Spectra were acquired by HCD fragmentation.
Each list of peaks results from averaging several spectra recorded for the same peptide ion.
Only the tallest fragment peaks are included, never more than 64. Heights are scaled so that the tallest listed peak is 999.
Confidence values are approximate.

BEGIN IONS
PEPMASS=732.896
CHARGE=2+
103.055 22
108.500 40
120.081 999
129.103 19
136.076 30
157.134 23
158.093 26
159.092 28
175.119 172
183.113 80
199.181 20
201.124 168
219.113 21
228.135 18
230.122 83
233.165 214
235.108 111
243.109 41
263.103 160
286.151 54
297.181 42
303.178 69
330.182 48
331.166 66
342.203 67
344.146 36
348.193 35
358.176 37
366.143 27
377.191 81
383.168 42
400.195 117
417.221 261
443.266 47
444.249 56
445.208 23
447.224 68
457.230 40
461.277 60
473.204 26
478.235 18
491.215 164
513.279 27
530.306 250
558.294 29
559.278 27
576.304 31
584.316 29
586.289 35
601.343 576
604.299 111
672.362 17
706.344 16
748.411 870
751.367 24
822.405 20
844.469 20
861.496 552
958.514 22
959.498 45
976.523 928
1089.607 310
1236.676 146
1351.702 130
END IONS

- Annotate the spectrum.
  175.119: y1
303.178: y2
417.221: y3
530.306: y4
601.343: y5
748.411: y6
861.496: y7
976.523: y8
1089.607: y9
1236.676: y10
1351.702: y11
604.299: b5
158.093: y1-NH3
286.151: y2-NH3
400.195: y3-NH3
513.279: y4-NH3
584.316: y5-NH3
844.469: y7-NH3
958.514: y8-H2O
959.498: y8-NH3
358.176: b3-H2O
586.289: b5-H2O
201.124: a2
348.193: a3
576.304: a5
219.113: internal FA
228.135: internal IN
235.108: internal DF-CO
243.109: internal NQ
263.103: internal DF
342.203: internal LDL
447.224: internal DLFA
491.215: internal DFLD
120.081: immonium F

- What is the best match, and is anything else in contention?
  IDFLDLFAINQR
Assignment confidence: confident

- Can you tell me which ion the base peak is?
  The peak at m/z 120.081 is immonium F: the immonium ion of phenylalanine.

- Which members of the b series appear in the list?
  b5.